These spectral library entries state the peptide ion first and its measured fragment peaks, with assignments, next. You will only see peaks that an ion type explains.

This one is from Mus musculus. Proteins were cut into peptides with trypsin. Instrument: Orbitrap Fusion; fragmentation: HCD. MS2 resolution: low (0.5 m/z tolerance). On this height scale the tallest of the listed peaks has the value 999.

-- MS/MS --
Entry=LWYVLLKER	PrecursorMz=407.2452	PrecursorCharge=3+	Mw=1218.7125
         m/e           RA   assignment
      136.03          650        imm Y
      159.05          758        imm W
      175.04          496         y(1)
      272.21          350         a(2)
      329.85          790       y(5)^2
      432.22          410         y(3)
      433.24          114    y(3) iso1
      460.86          325       y(7)^2
      545.25          668         y(4)
      546.23          264    y(4) iso1
      554.21           84       y(8)^2
      641.31          104     y(5)-NH3
      658.37          999         y(5)
      740.43           46     y(6)-NH3
      757.42          617         y(6)
      920.47          232         y(7)
Confidence: confident